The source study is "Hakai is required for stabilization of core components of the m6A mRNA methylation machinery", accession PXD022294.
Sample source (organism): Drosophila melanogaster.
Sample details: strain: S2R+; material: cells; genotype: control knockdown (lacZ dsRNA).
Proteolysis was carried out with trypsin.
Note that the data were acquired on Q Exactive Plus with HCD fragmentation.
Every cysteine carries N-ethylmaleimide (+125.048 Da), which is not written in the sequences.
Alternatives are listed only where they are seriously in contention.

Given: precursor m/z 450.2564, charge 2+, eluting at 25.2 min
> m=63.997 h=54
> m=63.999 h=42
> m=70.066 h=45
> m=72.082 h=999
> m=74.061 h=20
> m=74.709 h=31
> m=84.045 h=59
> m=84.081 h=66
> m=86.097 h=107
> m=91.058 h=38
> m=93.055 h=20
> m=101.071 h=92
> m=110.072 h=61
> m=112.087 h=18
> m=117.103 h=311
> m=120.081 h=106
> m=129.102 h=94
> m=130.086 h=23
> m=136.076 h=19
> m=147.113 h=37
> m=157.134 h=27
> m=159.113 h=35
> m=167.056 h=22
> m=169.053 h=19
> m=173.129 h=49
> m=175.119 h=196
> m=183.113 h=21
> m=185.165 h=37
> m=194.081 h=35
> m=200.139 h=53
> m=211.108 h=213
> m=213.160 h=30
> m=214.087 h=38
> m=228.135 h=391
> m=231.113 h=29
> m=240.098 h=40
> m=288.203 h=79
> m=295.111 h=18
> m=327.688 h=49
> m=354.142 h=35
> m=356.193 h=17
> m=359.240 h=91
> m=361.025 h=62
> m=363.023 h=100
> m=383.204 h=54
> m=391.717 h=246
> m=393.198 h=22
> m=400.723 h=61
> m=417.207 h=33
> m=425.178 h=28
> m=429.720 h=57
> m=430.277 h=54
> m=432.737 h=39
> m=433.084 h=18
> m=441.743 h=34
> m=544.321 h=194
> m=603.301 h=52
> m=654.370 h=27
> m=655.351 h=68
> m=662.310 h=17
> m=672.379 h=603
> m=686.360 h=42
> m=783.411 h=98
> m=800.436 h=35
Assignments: y1 +R at 175.119, y2 +L at 288.203, y3 +A at 359.240, y4 +A at 430.277, y5 +N at 544.321, y6 +Q at 672.379, y7 +Q at 800.436, y7++ at 400.723, b2 +VQ at 228.135, b3 +Q at 356.193, y6-NH3 at 655.351, y7-NH3 at 783.411, b2-NH3 at 211.108, a2 at 200.139, parent-NH3++ at 441.743, immonium V at 72.082, immonium Q-NH3 at 84.045, immonium L/I at 86.097, immonium Q at 101.071, immonium R-NH3 at 112.087
First choice: VQQNAALR
Confidence in the match: 99%
Modifications: none
Formula: C37H66N14O12
Precursor mass error: -0.2 ppm
Backbone bonds with an ion: 7 of 7
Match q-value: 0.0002
Precursor neutral mass: 898.498 Da